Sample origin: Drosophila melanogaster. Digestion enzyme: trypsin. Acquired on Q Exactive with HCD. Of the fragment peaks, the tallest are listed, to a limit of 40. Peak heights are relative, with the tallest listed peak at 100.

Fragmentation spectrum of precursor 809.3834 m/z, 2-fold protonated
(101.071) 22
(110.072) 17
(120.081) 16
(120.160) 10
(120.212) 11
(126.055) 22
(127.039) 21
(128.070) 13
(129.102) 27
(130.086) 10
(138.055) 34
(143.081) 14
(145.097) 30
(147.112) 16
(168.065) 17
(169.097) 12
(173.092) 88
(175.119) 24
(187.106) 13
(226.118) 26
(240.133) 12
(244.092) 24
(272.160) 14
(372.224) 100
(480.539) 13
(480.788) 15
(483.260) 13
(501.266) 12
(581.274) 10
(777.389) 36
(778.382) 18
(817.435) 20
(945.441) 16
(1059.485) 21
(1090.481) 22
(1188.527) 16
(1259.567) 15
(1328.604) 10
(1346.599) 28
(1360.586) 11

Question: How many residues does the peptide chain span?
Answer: It has 15 residues.

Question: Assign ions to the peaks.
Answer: 147.11 (y1 +K), 372.22 (y3 +PQ), 501.27 (y4 +E), 945.44 (y8), 1059.49 (y9 +N), 1188.53 (y10 +E), 1259.57 (y11 +A), 1346.60 (y12 +S), 173.09 (b2 +TA), 272.16 (b3 +V), 129.10 (y1-H2O), 130.09 (y1-NH3), 483.26 (y4-H2O), 1328.60 (y12-H2O), 145.10 (a2), 169.10 (VS-H2O internal), 187.11 (VS internal), 226.12 (PQ internal), 244.09 (EN internal), 101.07 (immonium Q)

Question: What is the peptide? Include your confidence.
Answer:
- TAVSAENSEEVEPQK [almost certain]